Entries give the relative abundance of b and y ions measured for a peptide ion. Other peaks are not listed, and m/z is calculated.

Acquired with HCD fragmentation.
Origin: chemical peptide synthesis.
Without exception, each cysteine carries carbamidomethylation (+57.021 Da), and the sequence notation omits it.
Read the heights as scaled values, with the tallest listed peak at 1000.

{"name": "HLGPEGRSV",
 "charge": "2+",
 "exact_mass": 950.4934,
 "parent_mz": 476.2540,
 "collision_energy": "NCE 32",
 "mz": [118.086,205.118,251.150,308.172,322.672,351.182,374.198,407.725,417.714,418.241,534.267,547.283,591.289,644.336,701.358,814.442],
 "intensity": [4,9,450,29,29,5,10,4,17,79,11,12,3,115,1000,348],
 "assignment": ["y1","y2","b2","b3","y6²⁺","y7²⁺","b7²⁺","y8²⁺","b8²⁺","y4","b5","y5","b6","y6","y7","y8"]}

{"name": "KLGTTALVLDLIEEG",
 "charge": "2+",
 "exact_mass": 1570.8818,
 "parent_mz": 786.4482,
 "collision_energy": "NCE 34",
 "mz": [205.082,242.186,299.208,334.124,343.216,392.750,400.255,447.209,449.292,501.303,506.806,560.293,563.348,572.340,619.890,684.411,685.424,784.493,788.404,897.577,1012.604,1125.688,1238.772,1367.814],
 "intensity": [153,25,16,135,51,112,31,32,63,41,250,9,72,131,7,7,430,512,7,186,1000,721,150,53],
 "assignment": ["y2","b2","b3","y3","b7²⁺","b8²⁺","b4","y4","b9²⁺","b5","b10²⁺","y5","b11²⁺","b6","b12²⁺","b13²⁺","b7","b8","y7","b9","b10","b11","b12","b13"]}

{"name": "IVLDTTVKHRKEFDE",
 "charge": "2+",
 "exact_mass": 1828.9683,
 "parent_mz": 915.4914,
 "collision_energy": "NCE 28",
 "mz": [213.160,646.396,695.360,710.917,752.873,784.451,809.415,823.394,841.965,858.949,960.453,1088.548],
 "intensity": [164,91,450,230,247,182,547,188,1000,175,351,198],
 "assignment": ["b2","b11²⁺","y11²⁺","b12²⁺","y12²⁺","b13²⁺","y13²⁺","y6","b14²⁺","y14²⁺","y7","y8"]}

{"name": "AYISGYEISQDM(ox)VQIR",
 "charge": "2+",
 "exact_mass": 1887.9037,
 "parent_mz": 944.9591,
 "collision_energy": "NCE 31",
 "mz": [175.119,235.108,288.203,348.192,416.262,435.224,492.245,496.745,515.330,553.287,655.309,662.365,777.392,784.351,897.435,905.451,992.483,1105.567,1234.610,1397.673,1454.694,1541.726],
 "intensity": [172,609,111,152,221,87,58,14,90,35,66,153,215,119,32,193,1000,438,332,80,144,165],
 "assignment": ["y1","b2","y2","b3","y3","b4","b5","y8²⁺","y4","y9²⁺","b6","y5","y6","b7","b8","y7","y8","y9","y10","y11","y12","y13"]}

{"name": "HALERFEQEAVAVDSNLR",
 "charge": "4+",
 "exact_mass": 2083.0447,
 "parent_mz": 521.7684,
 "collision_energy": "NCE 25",
 "mz": [175.119,209.103,226.119,245.143,288.203,302.656,352.190,380.853,387.709,402.246,404.532,437.554,461.233,489.278,494.256,506.254,570.775,604.305,606.294,655.828,691.347,703.373,740.881,774.410,798.394,873.479],
 "intensity": [33,25,10,13,31,35,75,40,19,53,47,30,23,166,16,57,306,632,1000,617,539,194,12,186,21,29],
 "assignment": ["y1","b2","b4²⁺","y4²⁺","y2","y5²⁺","y6²⁺","b9³⁺","y7²⁺","y3","b10³⁺","b11³⁺","b12³⁺","y4","b13³⁺","b8²⁺","b9²⁺","y5","b10²⁺","b11²⁺","b12²⁺","y6","b13²⁺","y7","b14²⁺","y8"]}

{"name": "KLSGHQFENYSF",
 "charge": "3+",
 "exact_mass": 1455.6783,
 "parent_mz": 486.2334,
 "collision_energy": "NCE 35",
 "mz": [166.086,242.186,253.118,262.153,326.182,329.218,399.716,464.238,521.259,523.299,602.791,646.307,651.357,798.426,927.468,1041.511],
 "intensity": [1000,34,240,17,74,11,73,158,425,61,57,9,50,21,35,68],
 "assignment": ["y1","b2","y2","b5²⁺","b6²⁺","b3","b7²⁺","b8²⁺","b9²⁺","b5","b10²⁺","b11²⁺","b6","b7","b8","b9"]}

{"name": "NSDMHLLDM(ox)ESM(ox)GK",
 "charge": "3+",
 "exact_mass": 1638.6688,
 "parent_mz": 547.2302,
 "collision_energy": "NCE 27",
 "mz": [147.113,202.082,204.134,349.650,351.170,357.643,415.157,438.202,463.705,471.699,567.244,585.209,596.770,662.291,698.293,714.280,719.804,763.320,829.307,926.404,942.391,1055.475],
 "intensity": [291,359,109,122,70,155,100,692,61,140,648,52,153,363,392,180,764,1000,226,291,200,57],
 "assignment": ["y1","b2","y2","b6²⁺","y3","y6²⁺","y7²⁺","y4","b8²⁺","y8²⁺","y5","b5","y10²⁺","y11²⁺","b6","y6","y12²⁺","y13²⁺","y7","b8","y8","y9"]}

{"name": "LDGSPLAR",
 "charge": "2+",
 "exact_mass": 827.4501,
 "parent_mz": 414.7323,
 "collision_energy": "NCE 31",
 "mz": [175.119,228.650,229.118,246.156,272.166,286.140,300.677,359.240,373.172,456.293,543.325,583.309,600.346,715.373],
 "intensity": [152,71,248,31,29,66,8,29,11,728,92,29,1000,832],
 "assignment": ["y1","y4²⁺","b2","y2","y5²⁺","b3","y6²⁺","y3","b4","y4","y5","b6","y6","y7"]}

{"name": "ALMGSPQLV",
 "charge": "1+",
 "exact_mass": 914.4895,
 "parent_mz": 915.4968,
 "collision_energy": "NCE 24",
 "mz": [185.128,231.170,316.169,359.229,373.190,456.282,460.222,543.314,557.275,600.335,685.334,731.376,798.418,844.460],
 "intensity": [2,2,3,7,4,1000,59,66,20,66,125,119,349,7],
 "assignment": ["b2","y2","b3","y3","b4","y4","b5","y5","b6","y6","b7","y7","b8","y8"]}

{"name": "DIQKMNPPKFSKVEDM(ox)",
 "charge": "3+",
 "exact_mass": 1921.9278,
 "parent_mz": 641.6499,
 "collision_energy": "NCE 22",
 "mz": [166.053,229.118,281.080,357.177,485.272,597.297,600.316,654.319,707.879,719.839,724.318,730.355,757.413,783.886,821.935,847.916,871.387,879.448],
 "intensity": [786,456,212,243,74,795,139,165,142,667,115,422,88,902,326,1000,251,450],
 "assignment": ["y1","b2","y2","b3","b4","y10²⁺","b10²⁺","y11²⁺","b12²⁺","y12²⁺","y6","b6","b13²⁺","y13²⁺","b14²⁺","y14²⁺","y7","b15²⁺"]}

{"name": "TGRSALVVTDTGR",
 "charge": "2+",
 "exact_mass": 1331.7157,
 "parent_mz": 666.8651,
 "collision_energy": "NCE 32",
 "mz": [159.076,175.119,232.140,315.178,333.188,448.215,549.263,586.331,616.341,648.331,685.399,747.400,784.468,860.484,885.515,931.521,1000.542,1018.553,1158.611],
 "intensity": [16,106,24,88,1000,20,70,16,19,161,91,115,108,97,38,66,826,186,57],
 "assignment": ["b2","y1","y2","b3","y3","y4","y5","b6","y12²⁺","y6","b7","y7","b8","y8","b9","y9","b10","y10","b12"]}